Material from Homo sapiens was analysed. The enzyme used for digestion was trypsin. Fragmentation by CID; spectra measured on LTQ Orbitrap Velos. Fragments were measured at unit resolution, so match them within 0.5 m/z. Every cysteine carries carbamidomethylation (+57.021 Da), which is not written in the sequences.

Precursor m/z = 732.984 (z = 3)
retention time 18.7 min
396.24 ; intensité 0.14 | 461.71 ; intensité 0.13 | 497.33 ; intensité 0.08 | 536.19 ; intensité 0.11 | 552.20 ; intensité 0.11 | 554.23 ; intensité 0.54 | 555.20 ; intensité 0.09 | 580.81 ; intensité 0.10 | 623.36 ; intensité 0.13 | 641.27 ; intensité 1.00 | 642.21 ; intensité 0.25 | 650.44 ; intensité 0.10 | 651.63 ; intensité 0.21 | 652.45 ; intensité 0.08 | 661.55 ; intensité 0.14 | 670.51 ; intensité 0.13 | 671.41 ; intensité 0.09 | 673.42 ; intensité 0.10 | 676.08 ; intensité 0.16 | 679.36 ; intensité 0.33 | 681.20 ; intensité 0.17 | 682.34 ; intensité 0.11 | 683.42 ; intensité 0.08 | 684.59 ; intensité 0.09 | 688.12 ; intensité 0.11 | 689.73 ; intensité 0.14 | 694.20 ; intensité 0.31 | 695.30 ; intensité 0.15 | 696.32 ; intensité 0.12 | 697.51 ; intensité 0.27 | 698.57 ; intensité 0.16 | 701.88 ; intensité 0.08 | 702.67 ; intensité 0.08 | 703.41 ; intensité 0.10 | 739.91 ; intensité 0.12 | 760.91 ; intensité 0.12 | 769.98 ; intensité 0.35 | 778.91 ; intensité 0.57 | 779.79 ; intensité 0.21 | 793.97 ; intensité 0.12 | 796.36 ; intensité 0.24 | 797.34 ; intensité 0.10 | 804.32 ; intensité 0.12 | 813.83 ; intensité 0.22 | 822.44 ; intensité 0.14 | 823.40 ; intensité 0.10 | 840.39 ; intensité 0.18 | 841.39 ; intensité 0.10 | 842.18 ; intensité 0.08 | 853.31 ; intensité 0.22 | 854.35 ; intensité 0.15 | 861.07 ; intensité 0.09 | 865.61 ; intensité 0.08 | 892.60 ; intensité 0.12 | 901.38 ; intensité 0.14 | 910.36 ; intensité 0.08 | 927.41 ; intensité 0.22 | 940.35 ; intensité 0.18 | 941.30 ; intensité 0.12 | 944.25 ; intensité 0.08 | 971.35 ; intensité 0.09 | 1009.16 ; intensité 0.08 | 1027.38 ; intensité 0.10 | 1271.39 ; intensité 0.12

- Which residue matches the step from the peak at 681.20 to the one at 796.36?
  The residue mass of aspartate (D) is 115.03, which matches the gap of 115.16.

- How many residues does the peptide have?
  It contains 22 residues.

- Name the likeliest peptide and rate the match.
  1. HLDGEEDGSSDQSQASGTTGGR[+6.0201] (high)

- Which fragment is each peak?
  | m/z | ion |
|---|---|
| 396.24 | y_4 |
| 497.33 | y_5 +T |
| 554.23 | y_6 +G |
| 641.27 | y_7 +S |
| 840.39 | y_9 +QA |
| 927.41 | y_10 +S |
| 552.20 | b_5 |
| 681.20 | b_6 +E |
| 796.36 | b_7 +D |
| 853.31 | b_8 +G |
| 940.35 | b_9 +S |
| 1027.38 | b_10 +S |
| 679.36 | b_13²⁺ +DQS |
| 778.91 | b_15²⁺ +QA |
| 901.38 | b_18²⁺ +SGT |
| 1009.16 | b_21²⁺ +TGG |
| 910.36 | y_10-NH3 |
| 769.98 | b_15-H2O²⁺ |
| 971.35 | b_20-H2O²⁺ |
| 822.44 | b_16²⁺ or y_9-H2O |
| 555.20 | y_6 13C |
| 642.21 | y_7 13C |
| 797.34 | b_7 13C |
| 841.39 | y_9 13C |
| 854.35 | b_8 13C |
| 941.30 | b_9 13C |